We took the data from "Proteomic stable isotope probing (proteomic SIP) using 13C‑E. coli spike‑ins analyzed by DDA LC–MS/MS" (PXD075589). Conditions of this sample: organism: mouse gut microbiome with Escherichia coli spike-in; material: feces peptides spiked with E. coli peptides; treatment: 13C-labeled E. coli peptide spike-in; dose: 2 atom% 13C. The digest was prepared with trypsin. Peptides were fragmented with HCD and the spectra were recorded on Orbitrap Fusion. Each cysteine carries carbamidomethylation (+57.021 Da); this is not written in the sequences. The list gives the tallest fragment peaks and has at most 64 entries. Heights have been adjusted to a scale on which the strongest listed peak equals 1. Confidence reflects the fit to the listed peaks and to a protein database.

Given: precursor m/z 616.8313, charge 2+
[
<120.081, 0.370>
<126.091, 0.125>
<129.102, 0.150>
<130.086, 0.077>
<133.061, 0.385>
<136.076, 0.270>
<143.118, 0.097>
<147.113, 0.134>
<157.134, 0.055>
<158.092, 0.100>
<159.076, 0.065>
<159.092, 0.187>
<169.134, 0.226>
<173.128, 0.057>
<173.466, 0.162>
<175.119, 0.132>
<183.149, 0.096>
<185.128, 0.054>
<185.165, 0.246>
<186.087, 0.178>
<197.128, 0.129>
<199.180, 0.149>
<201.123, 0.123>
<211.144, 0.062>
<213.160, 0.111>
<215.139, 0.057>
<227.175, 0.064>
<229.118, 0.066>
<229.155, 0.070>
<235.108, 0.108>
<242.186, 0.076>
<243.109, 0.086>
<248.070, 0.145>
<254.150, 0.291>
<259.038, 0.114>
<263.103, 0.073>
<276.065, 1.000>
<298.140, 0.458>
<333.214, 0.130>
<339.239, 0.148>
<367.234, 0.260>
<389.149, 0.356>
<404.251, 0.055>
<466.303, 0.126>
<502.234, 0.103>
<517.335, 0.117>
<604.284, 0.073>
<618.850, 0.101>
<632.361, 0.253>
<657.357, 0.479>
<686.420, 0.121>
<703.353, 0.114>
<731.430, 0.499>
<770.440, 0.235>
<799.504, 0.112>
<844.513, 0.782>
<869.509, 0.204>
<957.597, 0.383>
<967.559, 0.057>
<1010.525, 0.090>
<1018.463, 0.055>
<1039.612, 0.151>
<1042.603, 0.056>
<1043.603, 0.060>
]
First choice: DCILVDLASVK
Reliability: secure, 99%
Formula: C53H93N13O18S | Calculated monoisotopic mass: 1231.6482 Da | Precursor mass error: -0.1 ppm | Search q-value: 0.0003
Labelled peaks:
[
<120.081, 0.370> unknown
<126.091, 0.125> unknown
<129.102, 0.150> y1-H2O
<130.086, 0.077> y1-NH3
<133.061, 0.385> unknown
<136.076, 0.270> unknown
<143.118, 0.097> unknown
<147.113, 0.134> y1
<157.134, 0.055> unknown
<158.092, 0.100> unknown
<159.076, 0.065> unknown
<159.092, 0.187> unknown
<169.134, 0.226> unknown
<173.128, 0.057> unknown
<173.466, 0.162> unknown
<175.119, 0.132> unknown
<183.149, 0.096> unknown
<185.128, 0.054> unknown
<185.165, 0.246> unknown
<186.087, 0.178> unknown
<197.128, 0.129> unknown
<199.180, 0.149> unknown
<201.123, 0.123> unknown
<211.144, 0.062> unknown
<213.160, 0.111> unknown
<215.139, 0.057> unknown
<227.175, 0.064> unknown
<229.118, 0.066> unknown
<229.155, 0.070> y2-NH3
<235.108, 0.108> unknown
<242.186, 0.076> unknown
<243.109, 0.086> unknown
<248.070, 0.145> a2
<254.150, 0.291> unknown
<259.038, 0.114> unknown
<263.103, 0.073> unknown
<276.065, 1.000> b2
<298.140, 0.458> unknown
<333.214, 0.130> y3
<339.239, 0.148> unknown
<367.234, 0.260> unknown
<389.149, 0.356> b3
<404.251, 0.055> y4
<466.303, 0.126> unknown
<502.234, 0.103> b4
<517.335, 0.117> y5
<604.284, 0.073> unknown
<618.850, 0.101> unknown
<632.361, 0.253> y6
<657.357, 0.479> unknown
<686.420, 0.121> unknown
<703.353, 0.114> unknown
<731.430, 0.499> y7
<770.440, 0.235> unknown
<799.504, 0.112> unknown
<844.513, 0.782> y8
<869.509, 0.204> unknown
<957.597, 0.383> y9
<967.559, 0.057> unknown
<1010.525, 0.090> unknown
<1018.463, 0.055> unknown
<1039.612, 0.151> unknown
<1042.603, 0.056> unknown
<1043.603, 0.060> unknown
]